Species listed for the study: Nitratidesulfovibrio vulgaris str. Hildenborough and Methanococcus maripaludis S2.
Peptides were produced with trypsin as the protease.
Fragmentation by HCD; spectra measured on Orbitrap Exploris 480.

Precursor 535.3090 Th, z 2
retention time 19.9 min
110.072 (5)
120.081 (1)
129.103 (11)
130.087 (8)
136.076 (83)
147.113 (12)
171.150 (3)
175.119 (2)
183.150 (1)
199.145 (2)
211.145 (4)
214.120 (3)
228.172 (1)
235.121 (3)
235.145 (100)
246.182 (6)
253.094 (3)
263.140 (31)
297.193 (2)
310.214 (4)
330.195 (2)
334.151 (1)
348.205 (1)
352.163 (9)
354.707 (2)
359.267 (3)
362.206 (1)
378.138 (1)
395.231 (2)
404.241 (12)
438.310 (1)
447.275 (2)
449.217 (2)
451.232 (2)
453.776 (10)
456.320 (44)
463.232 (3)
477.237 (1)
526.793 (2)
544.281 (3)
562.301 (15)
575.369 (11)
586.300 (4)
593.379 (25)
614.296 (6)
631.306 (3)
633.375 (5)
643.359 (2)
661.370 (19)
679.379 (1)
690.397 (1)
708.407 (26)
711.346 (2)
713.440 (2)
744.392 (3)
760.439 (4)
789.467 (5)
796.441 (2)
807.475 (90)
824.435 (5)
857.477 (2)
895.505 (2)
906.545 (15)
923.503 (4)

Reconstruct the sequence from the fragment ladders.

The precursor, m/z 535.3090 with charge state 2+, has neutral mass 1068.603 Da.

The y-ion series, read from the C-terminus, with a start of 19.018 (water plus a proton):
y1 147.113: +128.095 = K
y2 246.182: +99.069 = V
y3 359.267: +113.085 = L/I
y4 456.320: +97.053 = P
y5 593.379: +137.059 = H
y6 708.407: +115.028 = D
y7 807.475: +99.068 = V
y8 906.545: +99.070 = V
Gap between the last y ion and the whole peptide (MH+): 163.07 = Y

The b series goes from the N-terminus, and its starting value is a proton (1.007):
b2 263.140: +262.133 = perhaps V + Y (order unknown)
b3 362.206: +99.066 = V
b4 477.237: +115.031 = D
b5 614.296: +137.059 = H
b6 711.346: +97.050 = P
b7 824.435: +113.089 = L/I
b8 923.503: +99.068 = V
What remains between the final b ion and the whole peptide (MH+, less water)? 128.10 = K

Result: YVVDHPLVK, 1068.597 Da (calculated). The ladders do not distinguish L from I.

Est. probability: 99%
Marked peaks: 147.11 -> y1 | 246.18 -> y2 | 359.27 -> y3 | 456.32 -> y4 | 593.38 -> y5 | 297.19 -> y5^2 | 708.41 -> y6 | 354.71 -> y6^2 | 807.48 -> y7 | 404.24 -> y7^2 | 906.55 -> y8 | 453.78 -> y8^2 | 263.14 -> b2 | 362.21 -> b3 | 477.24 -> b4 | 614.30 -> b5 | 711.35 -> b6 | 824.44 -> b7 | 923.50 -> b8 | 129.10 -> y1-H2O | 130.09 -> y1-NH3 | 228.17 -> y2-H2O | 438.31 -> y4-H2O | 690.40 -> y6-H2O | 789.47 -> y7-H2O | 235.15 -> a2 | 586.30 -> a5 | 796.44 -> a7 | 895.51 -> a8 | 526.79 -> prec-NH3^2 | 171.15 -> internal VV-CO | 183.15 -> internal PL-CO | 199.15 -> internal VV | 211.15 -> internal PL | 235.12 -> internal HP | 253.09 -> internal DH | 310.21 -> internal PLV | 348.21 -> internal HPL | 352.16 -> internal VDH | 447.28 -> internal HPLV | 449.22 -> internal VDHP | 451.23 -> internal VVDH | 463.23 -> internal DHPL | 110.07 -> Imm-H | 136.08 -> Imm-Y